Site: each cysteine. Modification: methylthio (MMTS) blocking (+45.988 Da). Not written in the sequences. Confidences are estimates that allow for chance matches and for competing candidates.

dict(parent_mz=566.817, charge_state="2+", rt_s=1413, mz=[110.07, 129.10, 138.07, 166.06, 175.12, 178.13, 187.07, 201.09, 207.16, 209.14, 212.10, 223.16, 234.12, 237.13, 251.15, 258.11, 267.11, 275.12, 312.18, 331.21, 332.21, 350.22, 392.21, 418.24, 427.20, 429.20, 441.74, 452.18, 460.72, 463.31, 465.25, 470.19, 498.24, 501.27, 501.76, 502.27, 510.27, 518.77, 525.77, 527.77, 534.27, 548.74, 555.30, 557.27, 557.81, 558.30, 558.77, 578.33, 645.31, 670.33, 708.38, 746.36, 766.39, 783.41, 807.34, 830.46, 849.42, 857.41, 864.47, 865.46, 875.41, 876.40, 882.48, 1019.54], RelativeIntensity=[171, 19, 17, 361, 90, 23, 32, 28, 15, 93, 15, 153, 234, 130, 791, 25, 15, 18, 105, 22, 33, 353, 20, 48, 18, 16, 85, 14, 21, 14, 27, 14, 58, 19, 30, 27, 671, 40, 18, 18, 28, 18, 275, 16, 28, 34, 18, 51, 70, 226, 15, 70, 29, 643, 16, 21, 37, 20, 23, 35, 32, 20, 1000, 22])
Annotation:
- 110.07: immonium H
- 175.12: y1+
- 209.14: int. HV-CO
- 223.16: a2+
- 237.13: int. HV
- 251.15: b2+
- 331.21: y3+
- 332.21: b3-H2O+
- 350.22: b3+
- 392.21: y7++
- 418.24: y4+
- 441.74: y8++
- 463.31: b4+
- 465.25: int. HVID
- 501.27: y9-H2O++
- 501.76: y9-NH3++
- 510.27: y9++
- 555.30: y5+
- 557.81: parent-H2O++
- 558.30: parent-NH3++
- 578.33: b5+
- 670.33: y6+
- 766.39: y7-NH3+
- 783.41: y7+
- 864.47: y8-H2O+
- 865.46: y8-NH3+
- 882.48: y8+
- 1019.54: y9+
Leading candidate: IHVIDHSGVR
Probability correct: 99%
Elemental formula: C49H81N17O14
Calculated monoisotopic mass: 1131.6149 Da
Bonds covered: 8 of 9
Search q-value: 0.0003
Residues whose order the peaks leave open: G8-V9
Probably mixed in: EGAETFADHR [z=2] - b2+ 187.07, y2+ 312.18, y3+ 427.20, y4+ 498.24, y5+ 645.31, y6+ 746.36

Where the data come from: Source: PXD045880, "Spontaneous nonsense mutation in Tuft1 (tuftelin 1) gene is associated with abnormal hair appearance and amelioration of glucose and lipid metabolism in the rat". Biological source: Rattus norvegicus. The sample: strain: BXH6 recombinant inbred; material: liver; genotype: wild type. Enzyme used for proteolysis: trypsin. Fragment spectra were generated by HCD and measured on Orbitrap Exploris 480.